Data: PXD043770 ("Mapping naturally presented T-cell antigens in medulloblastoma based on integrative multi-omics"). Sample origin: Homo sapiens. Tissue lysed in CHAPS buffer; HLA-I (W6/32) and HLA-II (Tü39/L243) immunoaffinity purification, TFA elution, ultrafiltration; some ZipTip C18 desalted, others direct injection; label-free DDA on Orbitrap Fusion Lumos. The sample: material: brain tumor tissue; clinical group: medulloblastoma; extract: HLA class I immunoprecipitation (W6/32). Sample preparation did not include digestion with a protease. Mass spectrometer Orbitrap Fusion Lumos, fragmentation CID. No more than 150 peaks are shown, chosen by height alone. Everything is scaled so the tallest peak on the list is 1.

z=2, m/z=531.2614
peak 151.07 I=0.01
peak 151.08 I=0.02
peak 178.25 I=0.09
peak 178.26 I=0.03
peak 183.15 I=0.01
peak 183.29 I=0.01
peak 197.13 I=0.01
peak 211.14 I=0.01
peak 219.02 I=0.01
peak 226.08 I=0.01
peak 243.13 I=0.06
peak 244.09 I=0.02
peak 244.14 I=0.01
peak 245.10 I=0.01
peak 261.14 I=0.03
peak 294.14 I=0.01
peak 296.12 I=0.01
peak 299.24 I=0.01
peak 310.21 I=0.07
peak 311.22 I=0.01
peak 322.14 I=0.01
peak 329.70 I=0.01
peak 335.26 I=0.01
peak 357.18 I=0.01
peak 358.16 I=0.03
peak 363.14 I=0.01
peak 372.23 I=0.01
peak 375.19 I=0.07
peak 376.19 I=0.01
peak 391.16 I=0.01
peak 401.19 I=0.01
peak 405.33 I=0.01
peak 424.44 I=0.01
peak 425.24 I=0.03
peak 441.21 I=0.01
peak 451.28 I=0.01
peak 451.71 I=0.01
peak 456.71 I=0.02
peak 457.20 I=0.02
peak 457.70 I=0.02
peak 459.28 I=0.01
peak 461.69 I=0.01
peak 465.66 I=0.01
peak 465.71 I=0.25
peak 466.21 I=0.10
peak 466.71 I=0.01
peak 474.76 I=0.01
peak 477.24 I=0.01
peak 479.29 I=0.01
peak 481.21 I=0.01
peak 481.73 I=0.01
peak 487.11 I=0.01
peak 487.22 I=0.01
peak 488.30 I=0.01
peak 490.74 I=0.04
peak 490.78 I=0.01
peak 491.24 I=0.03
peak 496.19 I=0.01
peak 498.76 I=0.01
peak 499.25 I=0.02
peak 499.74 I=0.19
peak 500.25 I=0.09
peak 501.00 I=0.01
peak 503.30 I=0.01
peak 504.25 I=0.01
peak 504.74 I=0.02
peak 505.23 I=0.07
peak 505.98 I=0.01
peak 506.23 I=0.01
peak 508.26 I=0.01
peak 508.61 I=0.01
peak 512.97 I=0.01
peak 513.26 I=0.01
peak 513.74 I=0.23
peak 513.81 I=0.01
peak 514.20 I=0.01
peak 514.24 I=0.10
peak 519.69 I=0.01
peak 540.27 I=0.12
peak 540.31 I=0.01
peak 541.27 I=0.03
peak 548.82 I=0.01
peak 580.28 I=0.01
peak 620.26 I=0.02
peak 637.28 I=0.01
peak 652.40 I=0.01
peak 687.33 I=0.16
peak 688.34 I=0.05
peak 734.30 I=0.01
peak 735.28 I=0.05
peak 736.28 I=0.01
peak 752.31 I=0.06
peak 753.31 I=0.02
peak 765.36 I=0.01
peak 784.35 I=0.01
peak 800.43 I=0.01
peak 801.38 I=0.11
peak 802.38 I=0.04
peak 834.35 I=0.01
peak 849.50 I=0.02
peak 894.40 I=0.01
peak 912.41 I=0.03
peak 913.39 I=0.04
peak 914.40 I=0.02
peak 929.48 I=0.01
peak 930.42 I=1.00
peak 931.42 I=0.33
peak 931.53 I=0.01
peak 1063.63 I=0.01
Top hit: LPVDDFNEL [98%]
Chemical formula: C48H72N10O17
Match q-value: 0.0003
Protein: Transcription factor NF-E2 45 kDa subunit (NFE2, Q16621)
Species: Homo sapiens
Observed mass: 1060.508 Da
Stretches of unproven order: L1-P2
Annotated peaks: 930.42 -> b8, 931.42 -> b8 isotope, 687.33 -> b6, 540.27 -> b5, 801.38 -> b7, 375.19 -> y3, 310.21 -> b3, 505.23 -> y4-NH3, 752.31 -> y6, 243.13 -> y2-H2O, 735.28 -> y6-NH3, 688.34 -> b6 isotope, 913.39 -> b8-NH3, 802.38 -> b7 isotope, 425.24 -> b4, 358.16 -> y3-NH3, 912.41 -> b8-H2O, 541.27 -> b5 isotope, 261.14 -> y2, 244.09 -> int(NE), 914.40 -> b8-NH3 isotope, 620.26 -> y5-NH3, 753.31 -> y6 isotope, 784.35 -> b7-NH3, 504.25 -> y4-H2O, 357.18 -> y3-H2O, 506.23 -> y4-NH3 isotope, 391.16 -> int(FNE), 211.14 -> b2, 736.28 -> y6-NH3 isotope, 734.30 -> y6-H2O, 197.13 -> int(PV), 311.22 -> b3 isotope, 637.28 -> y5, 226.08 -> int(NE-H2O), 183.15 -> a2, 376.19 -> y3 isotope, 834.35 -> y7-NH3, 244.14 -> y2-H2O isotope, 245.10 -> int(NE) isotope